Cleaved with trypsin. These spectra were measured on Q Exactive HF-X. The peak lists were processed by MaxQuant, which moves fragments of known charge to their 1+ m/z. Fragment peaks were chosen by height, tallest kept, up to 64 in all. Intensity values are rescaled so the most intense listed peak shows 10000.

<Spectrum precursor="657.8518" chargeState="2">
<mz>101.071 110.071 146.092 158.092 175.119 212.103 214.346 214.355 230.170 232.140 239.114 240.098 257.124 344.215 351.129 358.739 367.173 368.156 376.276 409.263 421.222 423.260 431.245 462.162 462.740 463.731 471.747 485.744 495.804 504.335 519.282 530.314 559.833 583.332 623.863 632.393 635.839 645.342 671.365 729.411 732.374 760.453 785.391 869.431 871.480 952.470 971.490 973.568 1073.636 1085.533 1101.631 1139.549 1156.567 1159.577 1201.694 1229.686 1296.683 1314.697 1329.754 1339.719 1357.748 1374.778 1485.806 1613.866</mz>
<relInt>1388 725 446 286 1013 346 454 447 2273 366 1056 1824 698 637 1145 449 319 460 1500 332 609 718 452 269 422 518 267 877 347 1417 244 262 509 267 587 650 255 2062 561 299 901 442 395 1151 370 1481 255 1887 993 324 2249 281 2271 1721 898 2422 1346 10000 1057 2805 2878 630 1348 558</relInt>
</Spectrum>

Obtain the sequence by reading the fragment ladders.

The precursor at m/z 657.8518, charge 2+, has a neutral mass of 1313.689 Da.

Reading the y ions from the C-terminus, with water plus a proton (19.018) as the start:
y1 175.119: +156.101 = R
y2 232.140: +57.021 = G
y? 583.332: +351.192 = a gap, left open
y? 785.391: +202.059 = a gap consistent with A + M, or D + S
y? 971.490: +186.099 = a gap consistent with W, or S + V
From the last y ion to the whole peptide (MH+): 343.21 = N with the terminal +229.16

b-ion series, N-terminus onward, starting at 1.007 (a proton):
b1 344.215: +343.208 = N with the terminal +229.16
b2 431.245: +87.030 = S
b3 530.314: +99.069 = V
b4 645.342: +115.028 = maybe D
b5 732.374: +87.032 = S
b6 869.431: +137.057 = H

Between the cleavages of b 869.431 and y 232.140, by the precursor mass: 214.13 = a gap consistent with L/I + T

Partial sequence: [TMT6plex]-NSV[115.028]SH[214.13]GR.

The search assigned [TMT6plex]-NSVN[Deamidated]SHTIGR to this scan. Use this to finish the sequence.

N[Deamidated] weighs 115.027, for the gap of 115.028.
TI weighs 214.132, for the gap of 214.13.
Whole peptide: calculated 1313.689 Da, measured 1313.689.

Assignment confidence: secure
Explained peaks: 110.071 is immonium H | 158.092 is y1-17 | 175.119 is y1 | 230.170 is tag ion | 232.140 is y2 | 344.215 is b1 | 431.245 is b2 | 485.744 is b7^2+ | 530.314 is b3 | 583.332 is y5 | 645.342 is b4 | 732.374 is b5 | 785.391 is y7 | 869.431 is b6 | 952.470 is b7-18 | 971.490 is y9 | 1314.697 is p